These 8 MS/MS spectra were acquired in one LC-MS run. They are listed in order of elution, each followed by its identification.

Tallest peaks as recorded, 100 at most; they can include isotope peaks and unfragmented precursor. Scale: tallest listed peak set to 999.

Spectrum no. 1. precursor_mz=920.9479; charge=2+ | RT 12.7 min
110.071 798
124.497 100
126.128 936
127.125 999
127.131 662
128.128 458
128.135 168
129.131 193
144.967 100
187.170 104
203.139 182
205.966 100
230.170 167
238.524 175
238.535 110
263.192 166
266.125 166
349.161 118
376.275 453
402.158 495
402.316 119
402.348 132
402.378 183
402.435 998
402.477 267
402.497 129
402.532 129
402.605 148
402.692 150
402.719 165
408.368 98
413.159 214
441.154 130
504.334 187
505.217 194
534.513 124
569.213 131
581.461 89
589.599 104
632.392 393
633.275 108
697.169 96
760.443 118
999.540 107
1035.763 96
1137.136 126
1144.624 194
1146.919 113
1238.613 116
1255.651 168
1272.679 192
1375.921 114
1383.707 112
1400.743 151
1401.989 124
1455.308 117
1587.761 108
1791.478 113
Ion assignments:
110.071  imm. H
126.128  reporter ion
127.125  reporter ion
127.131  reporter ion
128.128  reporter ion
128.135  reporter ion
129.131  reporter ion
230.170  tag ion
376.275  y1
413.159  a3
441.154  b3
504.334  y2
505.217  b4-CH4SO
569.213  b4
632.392  y3
633.275  b5-CH4SO
760.443  y4
999.540  y6-NH3
1144.624  y7
1255.651  y8-NH3
1272.679  y8
1383.707  y9-NH3
1400.743  y9
Possible peptides:
  (ac)-M(ox)NHQQQQQQQQK(tmt)	0.99
Formula: C71[13C]4H122N25[15N]O26S | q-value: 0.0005 | Protein: Ubiquitin carboxyl-terminal hydrolase 7 (Usp7, Q4VSI4) | Protein positions: 1-12

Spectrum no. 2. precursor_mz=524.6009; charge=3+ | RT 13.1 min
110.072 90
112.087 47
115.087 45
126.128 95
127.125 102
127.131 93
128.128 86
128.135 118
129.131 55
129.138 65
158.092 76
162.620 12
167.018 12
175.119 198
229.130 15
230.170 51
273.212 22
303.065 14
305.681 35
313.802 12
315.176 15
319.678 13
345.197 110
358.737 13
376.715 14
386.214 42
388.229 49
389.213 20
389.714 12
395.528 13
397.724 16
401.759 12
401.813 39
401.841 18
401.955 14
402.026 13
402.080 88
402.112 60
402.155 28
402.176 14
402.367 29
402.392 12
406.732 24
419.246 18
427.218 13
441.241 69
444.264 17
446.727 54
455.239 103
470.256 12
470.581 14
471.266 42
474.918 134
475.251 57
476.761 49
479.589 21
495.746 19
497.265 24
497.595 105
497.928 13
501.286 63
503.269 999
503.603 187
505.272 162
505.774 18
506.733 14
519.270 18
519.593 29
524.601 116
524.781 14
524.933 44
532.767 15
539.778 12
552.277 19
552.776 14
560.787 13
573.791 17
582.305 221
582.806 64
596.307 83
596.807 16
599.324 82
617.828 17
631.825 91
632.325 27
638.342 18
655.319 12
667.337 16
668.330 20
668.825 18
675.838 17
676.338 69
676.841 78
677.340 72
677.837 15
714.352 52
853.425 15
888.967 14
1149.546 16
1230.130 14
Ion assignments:
110.072  imm. H
112.087  imm. R-NH3
126.128  reporter ion
127.125  reporter ion
127.131  reporter ion
128.128  reporter ion
128.135  reporter ion
129.131  reporter ion
129.138  reporter ion
158.092  y1-NH3
175.119  y1
229.130  y2-NH3
230.170  tag ion
319.678  b4(2+)
345.197  b1
388.229  y4
389.213  b5-NH3(2+)
389.714  b5-NH3(2+) isotope
397.724  b5(2+)
444.264  b2
446.727  b6-NH3(2+)
455.239  b6(2+)
471.266  y5-CH4SO
501.286  b3
503.269  precursor-CH4SO(3+)
503.603  precursor-CH4SO(3+) isotope
519.270  b7(2+)
524.601  precursor(3+)
524.933  precursor(3+) isotope
599.324  y6-CH4SO
638.342  b4
655.319  b10-NH3(2+)
714.352  y7-CH4SO
Possible peptides:
  (tmt)-DVGHRDQM(ox)AAAR	0.99
Formula: C60[13C]4H107N22[15N]O21S | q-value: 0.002 | Protein: Catenin alpha-1 (Ctnna1, Q5U302) | Protein positions: 214-225

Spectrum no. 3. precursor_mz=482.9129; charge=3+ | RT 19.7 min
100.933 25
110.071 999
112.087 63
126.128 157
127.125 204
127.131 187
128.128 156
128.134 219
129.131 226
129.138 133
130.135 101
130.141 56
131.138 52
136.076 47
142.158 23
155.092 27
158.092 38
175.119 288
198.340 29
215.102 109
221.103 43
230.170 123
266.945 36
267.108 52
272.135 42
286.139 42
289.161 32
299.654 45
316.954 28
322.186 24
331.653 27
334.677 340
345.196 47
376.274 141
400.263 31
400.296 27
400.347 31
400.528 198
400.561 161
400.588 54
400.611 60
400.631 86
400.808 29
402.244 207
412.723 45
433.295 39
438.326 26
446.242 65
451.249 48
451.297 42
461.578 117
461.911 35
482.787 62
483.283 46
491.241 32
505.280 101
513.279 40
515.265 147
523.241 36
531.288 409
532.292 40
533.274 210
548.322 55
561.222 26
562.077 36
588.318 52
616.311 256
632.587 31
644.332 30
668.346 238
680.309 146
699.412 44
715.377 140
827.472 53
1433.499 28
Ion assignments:
110.071  imm. H
112.087  imm. R-NH3
126.128  reporter ion
127.125  reporter ion
127.131  reporter ion
128.128  reporter ion
128.134  reporter ion
129.131  reporter ion
129.138  reporter ion
130.135  reporter ion
130.141  reporter ion
131.138  reporter ion
158.092  y1-NH3
175.119  y1
230.170  tag ion
267.108  HE internal
272.135  y2-NH3
289.161  y2
334.677  y5(2+)
345.196  b1
402.244  y3
446.242  b2
461.578  precursor-CH4SO(3+)
461.911  precursor-CH4SO(3+) isotope
505.280  a3
513.279  y4-H2O
515.265  b3-H2O
523.241  b7(2+)
531.288  y4
532.292  y4 isotope
533.274  b3
616.311  b4-CH4SO
668.346  y5
680.309  b4
715.377  b5-CH4SO
Possible peptides:
  (tmt)-DTSM(ox)VHELNR	0.99
Formula: C56[13C]4H100N17[15N]O21S | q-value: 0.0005

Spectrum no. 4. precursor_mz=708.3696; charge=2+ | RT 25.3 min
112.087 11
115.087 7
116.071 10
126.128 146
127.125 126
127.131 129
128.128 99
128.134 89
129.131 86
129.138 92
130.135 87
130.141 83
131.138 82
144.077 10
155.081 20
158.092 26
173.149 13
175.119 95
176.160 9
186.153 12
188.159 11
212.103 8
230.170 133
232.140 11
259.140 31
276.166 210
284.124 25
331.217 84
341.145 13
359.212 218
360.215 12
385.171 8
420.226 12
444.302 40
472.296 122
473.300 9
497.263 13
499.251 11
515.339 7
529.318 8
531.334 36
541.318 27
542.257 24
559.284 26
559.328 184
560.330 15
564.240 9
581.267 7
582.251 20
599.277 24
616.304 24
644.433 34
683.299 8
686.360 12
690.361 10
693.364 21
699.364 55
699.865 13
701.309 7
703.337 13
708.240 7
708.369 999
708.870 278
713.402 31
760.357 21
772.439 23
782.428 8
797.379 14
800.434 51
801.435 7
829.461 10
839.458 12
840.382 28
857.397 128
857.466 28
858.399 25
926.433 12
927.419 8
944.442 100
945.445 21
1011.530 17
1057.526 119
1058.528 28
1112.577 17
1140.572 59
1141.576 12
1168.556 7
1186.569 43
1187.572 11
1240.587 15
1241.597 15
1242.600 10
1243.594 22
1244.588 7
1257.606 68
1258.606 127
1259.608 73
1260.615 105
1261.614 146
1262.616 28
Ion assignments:
112.087  imm. R-NH3
126.128  reporter ion
127.125  reporter ion
127.131  reporter ion
128.128  reporter ion
128.134  reporter ion
129.131  reporter ion
129.138  reporter ion
130.135  reporter ion
130.141  reporter ion
131.138  reporter ion
155.081  PG internal
158.092  y1-NH3
175.119  y1
212.103  GPG internal
230.170  tag ion
259.140  y2-NH3
276.166  y2
284.124  PGE internal
331.217  a1
341.145  GPGE internal
359.212  b1
360.215  b1 isotope
385.171  PGET internal
444.302  a2
472.296  b2
473.300  b2 isotope
531.334  a3
541.318  b3-H2O
542.257  y5-NH3
559.284  y5
559.328  b3
560.330  b3 isotope
599.277  y6-NH3
616.304  y6
699.364  precursor-H2O(2+)
699.865  precursor-H2O(2+) isotope
703.337  y7
708.369  precursor(2+)
708.870  precursor(2+) isotope
713.402  b5
760.357  y8
772.439  a6
782.428  b6-H2O
800.434  b6
801.435  b6 isotope
840.382  y9-NH3
926.433  y10-H2O
927.419  y10-NH3
944.442  y10
945.445  y10 isotope
1011.530  b9
1057.526  y11
1058.528  y11 isotope
1112.577  a10
1140.572  b10
1141.576  b10 isotope
Possible peptides:
  (tmt)-ELSPGSGPGETR	0.99
Formula: C56[13C]4H99N16[15N]O22 | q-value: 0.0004 | Protein: Erythrocyte membrane protein band 4.1-like 2 (Epb41l2, A0A0G2K162) | Protein positions: 757-768

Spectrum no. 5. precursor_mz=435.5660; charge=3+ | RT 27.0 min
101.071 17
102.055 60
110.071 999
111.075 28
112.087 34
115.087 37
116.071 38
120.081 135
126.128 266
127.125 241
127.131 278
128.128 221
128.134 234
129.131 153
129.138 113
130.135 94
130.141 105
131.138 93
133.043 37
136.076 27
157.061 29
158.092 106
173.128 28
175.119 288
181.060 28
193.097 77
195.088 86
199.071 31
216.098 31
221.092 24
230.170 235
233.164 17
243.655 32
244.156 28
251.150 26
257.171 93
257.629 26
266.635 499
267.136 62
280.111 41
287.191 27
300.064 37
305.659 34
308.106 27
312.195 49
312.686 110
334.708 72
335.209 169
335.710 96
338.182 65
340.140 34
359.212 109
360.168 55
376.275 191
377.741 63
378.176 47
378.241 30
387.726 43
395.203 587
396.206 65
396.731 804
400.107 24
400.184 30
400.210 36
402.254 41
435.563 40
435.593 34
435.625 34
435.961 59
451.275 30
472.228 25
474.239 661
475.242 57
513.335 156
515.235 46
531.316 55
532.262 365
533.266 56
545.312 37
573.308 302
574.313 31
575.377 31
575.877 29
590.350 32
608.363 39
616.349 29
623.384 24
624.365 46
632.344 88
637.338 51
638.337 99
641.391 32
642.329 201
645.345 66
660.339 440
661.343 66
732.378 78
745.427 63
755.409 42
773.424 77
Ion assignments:
102.055  imm. E
110.071  imm. H
111.075  imm. H isotope
112.087  imm. R-NH3
126.128  reporter ion
127.125  reporter ion
127.131  reporter ion
128.128  reporter ion
128.134  reporter ion
129.131  reporter ion
129.138  reporter ion
130.135  reporter ion
130.141  reporter ion
131.138  reporter ion
136.076  imm. Y
158.092  y1-NH3
175.119  y1
193.097  GY-CO internal
195.088  HG internal
221.092  GY internal
230.170  tag ion
251.150  LH internal
266.635  y4(2+)
267.136  y4(2+) isotope
338.182  y2
359.212  b1
378.176  y3-NH3
395.203  y3
396.206  y3 isotope
435.563  precursor(3+)
474.239  b2
475.242  b2 isotope
515.235  y4-NH3
532.262  y4
533.266  y4 isotope
545.312  a3
573.308  b3
574.313  b3 isotope
632.344  a4
642.329  b4-H2O
645.345  y5
660.339  b4
661.343  b4 isotope
732.378  y6
745.427  a5
755.409  b5-H2O
773.424  b5
Possible peptides:
  (tmt)-EDVSLHGYR	0.99
Formula: C54[13C]4H90N15[15N]O18 | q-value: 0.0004 | Protein: Twinfilin-1 (Twf1, Q5RJR2) | Protein positions: 127-135

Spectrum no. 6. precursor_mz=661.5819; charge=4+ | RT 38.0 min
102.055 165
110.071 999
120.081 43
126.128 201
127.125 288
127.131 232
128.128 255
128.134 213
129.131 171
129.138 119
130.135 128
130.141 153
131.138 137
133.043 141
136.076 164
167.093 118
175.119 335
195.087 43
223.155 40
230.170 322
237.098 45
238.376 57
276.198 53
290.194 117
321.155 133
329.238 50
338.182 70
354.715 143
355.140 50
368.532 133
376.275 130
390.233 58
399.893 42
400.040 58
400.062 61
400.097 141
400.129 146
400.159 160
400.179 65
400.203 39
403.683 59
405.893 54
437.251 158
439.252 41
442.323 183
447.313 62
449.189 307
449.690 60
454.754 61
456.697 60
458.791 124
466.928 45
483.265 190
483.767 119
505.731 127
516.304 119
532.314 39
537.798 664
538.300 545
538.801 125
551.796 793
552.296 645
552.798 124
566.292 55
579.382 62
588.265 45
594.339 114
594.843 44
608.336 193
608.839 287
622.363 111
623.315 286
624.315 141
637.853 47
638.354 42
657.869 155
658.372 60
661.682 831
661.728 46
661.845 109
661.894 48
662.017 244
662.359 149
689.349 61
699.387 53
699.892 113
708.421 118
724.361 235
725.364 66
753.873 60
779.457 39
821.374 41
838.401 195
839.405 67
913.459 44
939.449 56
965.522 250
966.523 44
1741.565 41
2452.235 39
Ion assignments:
102.055  imm. E
110.071  imm. H
126.128  reporter ion
127.125  reporter ion
127.131  reporter ion
128.128  reporter ion
128.134  reporter ion
129.131  reporter ion
129.138  reporter ion
130.135  reporter ion
130.141  reporter ion
131.138  reporter ion
133.043  imm. C(cam)
136.076  imm. Y
167.093  GH-CO internal
175.119  y1
195.087  GH internal
230.170  tag ion
290.194  b3(2+)
321.155  y2-NH3
329.238  b1
338.182  y2
354.715  b4(2+)
390.233  b5(2+)
405.893  b9(3+)
437.251  y3
442.323  b2
454.754  b6(2+)
483.265  b7(2+)
483.767  b7(2+) isotope
551.796  b8(2+)
552.296  b8(2+) isotope
552.798  b8(2+) 2nd isotope
566.292  y4
579.382  b3
608.336  b9(2+)
608.839  b9(2+) isotope
623.315  y5
624.315  y5 isotope
657.869  b10(2+)
658.372  b10(2+) isotope
699.387  b11-H2O(2+)
708.421  b4
724.361  y6
725.364  y6 isotope
779.457  b5
821.374  y7-NH3
838.401  y7
839.405  y7 isotope
939.449  y8
965.522  b7
966.523  b7 isotope
Possible peptides:
  (tmt)-VLHEAEGHIVTC(cam)ETNTGEVYR	0.99
Formula: C110[13C]4H180N31[15N]O38S | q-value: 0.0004 | Protein: Small nuclear ribonucleoprotein Sm D3 (Snrpd3, A0ABK0L1P4) | Protein positions: 76-96

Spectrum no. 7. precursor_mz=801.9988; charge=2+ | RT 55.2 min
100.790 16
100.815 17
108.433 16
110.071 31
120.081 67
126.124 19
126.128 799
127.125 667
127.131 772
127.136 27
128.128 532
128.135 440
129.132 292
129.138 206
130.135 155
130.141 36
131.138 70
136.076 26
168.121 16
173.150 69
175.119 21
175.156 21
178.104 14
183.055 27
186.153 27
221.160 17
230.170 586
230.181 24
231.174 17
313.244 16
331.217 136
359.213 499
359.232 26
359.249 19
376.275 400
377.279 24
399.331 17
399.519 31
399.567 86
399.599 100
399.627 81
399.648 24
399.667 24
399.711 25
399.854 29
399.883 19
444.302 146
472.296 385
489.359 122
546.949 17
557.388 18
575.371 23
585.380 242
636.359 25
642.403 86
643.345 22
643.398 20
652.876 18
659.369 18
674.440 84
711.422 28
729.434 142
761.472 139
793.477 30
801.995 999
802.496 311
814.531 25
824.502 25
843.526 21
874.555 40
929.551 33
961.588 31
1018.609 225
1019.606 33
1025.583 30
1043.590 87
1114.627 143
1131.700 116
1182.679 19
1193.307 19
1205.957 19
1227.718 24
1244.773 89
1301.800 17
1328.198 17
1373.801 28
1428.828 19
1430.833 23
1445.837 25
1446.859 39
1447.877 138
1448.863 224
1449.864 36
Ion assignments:
126.124  reporter ion
126.128  reporter ion
127.125  reporter ion
127.131  reporter ion
127.136  reporter ion
128.128  reporter ion
128.135  reporter ion
129.132  reporter ion
129.138  reporter ion
130.135  reporter ion
130.141  reporter ion
131.138  reporter ion
230.170  tag ion
231.174  tag ion isotope
331.217  a1
359.213  b1
359.249  y1-NH3
376.275  y1
377.279  y1 isotope
444.302  a2
472.296  b2
489.359  y2
557.388  a3
585.380  b3
642.403  b4
674.440  y4
711.422  b5-H2O
729.434  b5
761.472  y5
793.477  precursor-NH3(2+)
801.995  precursor(2+)
802.496  precursor(2+) isotope
824.502  b6-H2O
874.555  y6
929.551  b7
961.588  y7
1018.609  y8
1019.606  y8 isotope
1025.583  b8-H2O
1043.590  b8
1114.627  b9
1131.700  y9
1227.718  b10
1244.773  y10
Possible peptides:
  (tmt)-EIIGSLSNAIK(tmt)	0.99
Formula: C66[13C]8H129N15[15N]2O21 | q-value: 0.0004

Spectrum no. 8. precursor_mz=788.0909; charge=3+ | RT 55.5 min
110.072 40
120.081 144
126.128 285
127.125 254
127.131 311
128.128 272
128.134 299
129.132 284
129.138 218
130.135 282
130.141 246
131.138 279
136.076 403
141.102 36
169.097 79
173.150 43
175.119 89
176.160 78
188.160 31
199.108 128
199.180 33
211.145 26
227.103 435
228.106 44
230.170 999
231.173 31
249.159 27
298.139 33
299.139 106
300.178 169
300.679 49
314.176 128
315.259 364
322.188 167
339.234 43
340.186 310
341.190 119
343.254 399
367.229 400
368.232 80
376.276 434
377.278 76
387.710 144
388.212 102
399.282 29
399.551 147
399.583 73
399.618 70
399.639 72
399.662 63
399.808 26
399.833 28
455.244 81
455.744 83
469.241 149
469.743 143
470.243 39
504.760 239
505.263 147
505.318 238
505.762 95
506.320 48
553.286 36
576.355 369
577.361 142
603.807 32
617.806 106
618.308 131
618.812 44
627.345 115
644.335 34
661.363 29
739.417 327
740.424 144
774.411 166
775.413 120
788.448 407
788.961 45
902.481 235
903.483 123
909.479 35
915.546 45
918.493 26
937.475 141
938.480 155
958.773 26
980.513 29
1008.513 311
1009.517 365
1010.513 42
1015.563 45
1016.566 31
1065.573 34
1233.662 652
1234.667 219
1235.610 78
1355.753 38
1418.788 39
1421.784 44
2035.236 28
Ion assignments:
110.072  imm. H
120.081  imm. F
126.128  reporter ion
127.125  reporter ion
127.131  reporter ion
128.128  reporter ion
128.134  reporter ion
129.132  reporter ion
129.138  reporter ion
130.135  reporter ion
130.141  reporter ion
131.138  reporter ion
136.076  imm. Y
230.170  tag ion
231.173  tag ion isotope
298.139  APE internal
314.176  b3(2+)
339.234  a1
340.186  PEL internal
341.190  PEL internal isotope
367.229  b1
368.232  b1 isotope
376.276  y1
377.278  y1 isotope
387.710  b4(2+)
388.212  b4(2+) isotope
469.241  b5(2+)
469.743  b5(2+) isotope
470.243  b5(2+) 2nd isotope
504.760  b6(2+)
505.263  b6(2+) isotope
505.318  y2
505.762  b6(2+) 2nd isotope
506.320  y2 isotope
553.286  b7(2+)
576.355  y3
577.361  y3 isotope
617.806  b8(2+)
618.308  b8(2+) isotope
618.812  b8(2+) 2nd isotope
627.345  b3
739.417  y4
740.424  y4 isotope
774.411  b4
775.413  b4 isotope
902.481  y5
903.483  y5 isotope
909.479  a5
937.475  b5
938.480  b5 isotope
980.513  a6
1008.513  b6
1009.517  b6 isotope
1010.513  b6 2nd isotope
1015.563  y6
1016.566  y6 isotope
Possible peptides:
  (tmt)-HPYFYAPELLYYAEK(tmt)	0.99
Formula: C111[13C]8H166N20[15N]2O28 | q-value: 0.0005 | Protein: Albumin (Alb, P02770) | Protein positions: 170-184

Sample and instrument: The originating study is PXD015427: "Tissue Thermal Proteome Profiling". The sample derives from Rattus norvegicus. Thermal proteome profiling is applied to tissues from animals dosed with the histone deacetylase inhibitor panobinostat, and to whole blood, to map proteome-wide thermal stability and organ-specific target and off-target engagement. Samples heated across a temperature range are multiplexed with TMT10 labels, so each run holds several temperature points. Heated tissue or blood lysates processed with modified SP3, trypsin digestion, TMT10 labelling; shotgun LC-MS/MS on Q Exactive and Orbitrap Fusion Lumos. The digestion used trypsin. The experiment used HCD for fragmentation.